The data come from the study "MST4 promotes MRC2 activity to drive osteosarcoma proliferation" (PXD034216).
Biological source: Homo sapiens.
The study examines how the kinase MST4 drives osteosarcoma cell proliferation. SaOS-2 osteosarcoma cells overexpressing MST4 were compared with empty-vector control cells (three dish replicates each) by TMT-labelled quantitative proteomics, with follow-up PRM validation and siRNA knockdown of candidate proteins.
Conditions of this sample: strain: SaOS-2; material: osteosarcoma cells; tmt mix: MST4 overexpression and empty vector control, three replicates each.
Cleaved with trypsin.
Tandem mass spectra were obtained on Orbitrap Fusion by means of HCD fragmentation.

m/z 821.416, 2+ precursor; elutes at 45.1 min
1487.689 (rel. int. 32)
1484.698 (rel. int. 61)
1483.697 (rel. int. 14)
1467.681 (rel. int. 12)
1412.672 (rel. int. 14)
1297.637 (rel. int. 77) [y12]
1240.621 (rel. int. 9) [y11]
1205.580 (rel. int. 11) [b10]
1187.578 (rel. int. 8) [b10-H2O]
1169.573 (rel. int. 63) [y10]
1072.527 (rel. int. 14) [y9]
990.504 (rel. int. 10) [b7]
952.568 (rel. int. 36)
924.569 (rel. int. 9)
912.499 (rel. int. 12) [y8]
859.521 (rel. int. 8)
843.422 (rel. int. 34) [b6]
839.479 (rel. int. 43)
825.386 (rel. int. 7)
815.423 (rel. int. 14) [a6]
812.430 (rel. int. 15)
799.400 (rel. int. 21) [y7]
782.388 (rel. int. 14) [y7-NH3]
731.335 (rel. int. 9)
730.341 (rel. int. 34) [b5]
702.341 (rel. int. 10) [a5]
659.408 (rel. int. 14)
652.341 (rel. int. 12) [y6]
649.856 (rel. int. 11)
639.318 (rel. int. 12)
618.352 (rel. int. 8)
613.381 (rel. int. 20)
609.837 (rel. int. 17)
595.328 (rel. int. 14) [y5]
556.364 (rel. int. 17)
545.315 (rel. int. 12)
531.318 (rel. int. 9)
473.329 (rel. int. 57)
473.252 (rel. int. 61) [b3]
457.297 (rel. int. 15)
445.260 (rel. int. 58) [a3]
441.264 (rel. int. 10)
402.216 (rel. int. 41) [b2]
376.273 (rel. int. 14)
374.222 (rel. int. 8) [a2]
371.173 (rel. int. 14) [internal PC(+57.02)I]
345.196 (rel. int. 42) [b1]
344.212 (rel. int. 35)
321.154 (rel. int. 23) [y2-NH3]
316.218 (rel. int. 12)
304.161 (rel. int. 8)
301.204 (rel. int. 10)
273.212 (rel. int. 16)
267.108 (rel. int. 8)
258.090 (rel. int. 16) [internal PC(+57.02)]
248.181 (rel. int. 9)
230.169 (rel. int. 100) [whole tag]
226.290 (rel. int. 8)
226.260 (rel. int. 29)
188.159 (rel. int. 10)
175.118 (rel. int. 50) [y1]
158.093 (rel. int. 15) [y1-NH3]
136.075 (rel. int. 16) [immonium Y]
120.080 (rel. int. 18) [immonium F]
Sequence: (+229.16)-DGAPC(+57.02)IFGGTVYR (0.99)
Molecular formula: C70[13C]4H113N18[15N]O21S
Share of listed intensity explained: 57%
Backbone bonds with an ion: 10 of 12
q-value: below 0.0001
Protein's organism: Homo sapiens